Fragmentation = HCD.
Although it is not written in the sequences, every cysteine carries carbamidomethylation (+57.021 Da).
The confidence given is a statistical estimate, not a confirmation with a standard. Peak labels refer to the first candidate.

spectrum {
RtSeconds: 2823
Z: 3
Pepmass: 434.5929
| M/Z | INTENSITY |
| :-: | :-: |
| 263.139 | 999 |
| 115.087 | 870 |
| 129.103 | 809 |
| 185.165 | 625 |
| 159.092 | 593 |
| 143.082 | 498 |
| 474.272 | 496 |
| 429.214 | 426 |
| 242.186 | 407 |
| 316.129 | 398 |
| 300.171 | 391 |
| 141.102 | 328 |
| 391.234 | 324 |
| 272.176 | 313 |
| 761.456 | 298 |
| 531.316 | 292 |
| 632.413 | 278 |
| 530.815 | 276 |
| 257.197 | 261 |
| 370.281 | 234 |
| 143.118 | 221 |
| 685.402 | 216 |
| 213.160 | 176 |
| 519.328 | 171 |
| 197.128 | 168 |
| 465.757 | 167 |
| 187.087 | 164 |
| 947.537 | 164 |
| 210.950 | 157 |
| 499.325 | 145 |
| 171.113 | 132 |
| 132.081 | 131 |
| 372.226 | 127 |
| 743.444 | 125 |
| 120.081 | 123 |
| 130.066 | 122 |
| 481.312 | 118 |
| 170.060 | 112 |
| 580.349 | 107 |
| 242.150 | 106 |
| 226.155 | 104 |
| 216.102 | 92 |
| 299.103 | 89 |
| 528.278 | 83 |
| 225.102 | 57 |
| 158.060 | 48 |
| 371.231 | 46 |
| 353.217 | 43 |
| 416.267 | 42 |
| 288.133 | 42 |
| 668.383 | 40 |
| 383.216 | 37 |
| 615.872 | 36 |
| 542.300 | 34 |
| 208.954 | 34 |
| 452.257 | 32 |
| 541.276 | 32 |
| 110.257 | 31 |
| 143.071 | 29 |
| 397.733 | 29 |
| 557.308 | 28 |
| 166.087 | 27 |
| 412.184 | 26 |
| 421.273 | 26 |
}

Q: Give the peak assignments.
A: {"166.087": "y1", "263.139": "y2", "391.234": "y3", "519.328": "y4", "632.413": "y5", "761.456": "y6", "947.537": "y7", "474.272": "y7²⁺", "530.815": "y8²⁺", "580.349": "y9²⁺", "615.872": "y10²⁺", "143.082": "b2", "242.150": "b3", "743.444": "y6-H2O", "372.226": "y6-H2O²⁺", "465.757": "y7-NH3²⁺", "115.087": "a2", "143.118": "int AV-CO", "171.113": "int AV", "185.165": "int VL-CO", "213.160": "int VL", "226.155": "int KP", "242.186": "int LK", "257.197": "int KK", "272.176": "int LW-CO", "288.133": "int WE-CO", "300.171": "int LW", "316.129": "int WE", "353.217": "int ELK-H2O", "370.281": "int LKK", "371.231": "int ELK", "429.214": "int LWE", "499.325": "int ELKK", "542.300": "int LWEL", "557.308": "int WELK", "120.081": "Imm-F", "159.092": "Imm-W", "531.316": "y8²⁺ 13C"}

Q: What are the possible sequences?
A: AAVLWELKKPF (high)

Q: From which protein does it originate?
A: Alcohol dehydrogenase 1A (ADH1A, P07327), residues 12 to 22; it is shared, with other genes numbering 1.

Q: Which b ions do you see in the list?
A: b2 and b3.